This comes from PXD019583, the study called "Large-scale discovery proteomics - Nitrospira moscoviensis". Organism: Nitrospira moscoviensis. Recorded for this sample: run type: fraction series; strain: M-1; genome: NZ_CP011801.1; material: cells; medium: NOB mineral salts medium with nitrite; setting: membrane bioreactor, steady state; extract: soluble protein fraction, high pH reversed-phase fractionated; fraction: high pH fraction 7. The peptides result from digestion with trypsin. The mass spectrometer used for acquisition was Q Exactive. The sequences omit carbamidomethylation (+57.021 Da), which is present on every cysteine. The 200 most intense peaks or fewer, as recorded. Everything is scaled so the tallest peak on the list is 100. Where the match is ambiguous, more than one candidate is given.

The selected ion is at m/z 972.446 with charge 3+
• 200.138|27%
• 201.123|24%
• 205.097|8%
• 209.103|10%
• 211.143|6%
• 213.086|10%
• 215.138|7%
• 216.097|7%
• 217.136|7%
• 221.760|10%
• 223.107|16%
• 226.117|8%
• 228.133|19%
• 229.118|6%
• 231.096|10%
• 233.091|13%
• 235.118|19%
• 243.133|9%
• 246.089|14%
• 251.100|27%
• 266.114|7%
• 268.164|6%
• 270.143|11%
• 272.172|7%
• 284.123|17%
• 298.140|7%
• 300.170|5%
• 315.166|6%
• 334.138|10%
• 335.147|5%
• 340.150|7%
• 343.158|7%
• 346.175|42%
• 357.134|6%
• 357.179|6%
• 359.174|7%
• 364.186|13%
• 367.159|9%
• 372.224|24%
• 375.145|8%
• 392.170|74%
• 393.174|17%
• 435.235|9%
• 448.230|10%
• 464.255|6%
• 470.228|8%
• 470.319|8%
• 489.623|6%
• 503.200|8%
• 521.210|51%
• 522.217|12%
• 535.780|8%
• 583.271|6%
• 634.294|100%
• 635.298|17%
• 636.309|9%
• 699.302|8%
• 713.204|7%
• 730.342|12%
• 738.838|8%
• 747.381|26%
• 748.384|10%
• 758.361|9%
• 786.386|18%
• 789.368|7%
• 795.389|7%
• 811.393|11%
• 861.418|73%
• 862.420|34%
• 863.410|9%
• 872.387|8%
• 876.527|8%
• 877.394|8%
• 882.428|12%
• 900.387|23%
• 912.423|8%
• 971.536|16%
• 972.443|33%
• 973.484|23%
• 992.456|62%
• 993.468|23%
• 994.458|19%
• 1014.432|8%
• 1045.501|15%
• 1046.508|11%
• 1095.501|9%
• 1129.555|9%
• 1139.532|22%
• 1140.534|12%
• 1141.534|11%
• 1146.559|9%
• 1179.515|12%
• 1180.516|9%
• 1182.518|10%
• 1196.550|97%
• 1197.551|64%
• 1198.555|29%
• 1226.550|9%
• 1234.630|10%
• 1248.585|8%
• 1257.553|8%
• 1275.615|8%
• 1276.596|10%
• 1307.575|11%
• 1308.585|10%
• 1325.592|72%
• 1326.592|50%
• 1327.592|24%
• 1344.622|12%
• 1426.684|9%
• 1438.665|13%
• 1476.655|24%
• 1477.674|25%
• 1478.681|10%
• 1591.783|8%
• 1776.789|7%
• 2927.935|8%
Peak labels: 200.14 is internal NI-CO, 201.12 is internal SL, 205.10 is internal GF, 209.10 is internal HA, 213.09 is internal TE-H2O, 215.14 is internal IE-CO, 223.11 is a2, 228.13 is internal NI, 231.10 is internal TE, 233.09 is b2-H2O, 235.12 is internal PH, 243.13 is internal IE, 246.09 is internal MN, 251.10 is b2, 315.17 is internal SNI, 334.14 is internal EGF, 335.15 is y2, 346.18 is b3-H2O, 359.17 is internal MNI, 364.19 is b3, 375.15 is y3-NH3, 392.17 is y3, 393.17 is y3 isotope, 448.23 is internal VNPH, 503.20 is y4-H2O, 521.21 is y4, 522.22 is y4 isotope, 634.29 is y5, 635.30 is y5 isotope, 699.30 is internal PHAYTE, 730.34 is y6-NH3, 738.84 is b13++, 747.38 is y6, 748.38 is y6 isotope, 786.39 is b14-H2O++, 795.39 is b14++, 811.39 is b7, 861.42 is y7, 862.42 is y7 isotope, 882.43 is b8, 992.46 is y8, 993.47 is y8 isotope, 1045.50 is b9, 1046.51 is b9 isotope, 1139.53 is y9, 1140.53 is y9 isotope, 1141.53 is y9 2nd isotope, 1146.56 is b10, 1179.52 is y10-NH3, 1180.52 is y10-NH3 isotope, 1196.55 is y10, 1197.55 is y10 isotope, 1198.56 is y10 2nd isotope, 1226.55 is y21++, 1275.62 is b11, 1307.58 is y11-H2O, 1308.59 is y11-H2O isotope, 1325.59 is y11, 1326.59 is y11 isotope, 1327.59 is y11 2nd isotope, 1344.62 is b12-H2O, 1438.67 is y12, 1476.66 is b13
Suggested sequence: YSLVNPHAYTESNIEGFMNILEGCR selected as M+1
Reliability: 90%
Close rivals: none in contention
Bond coverage: 19 of 24
Protein's organism: Nitrospira moscoviensis
Order not fixed by the main ion series: Y1-S2, N5-H7, S12-N13, C24-R25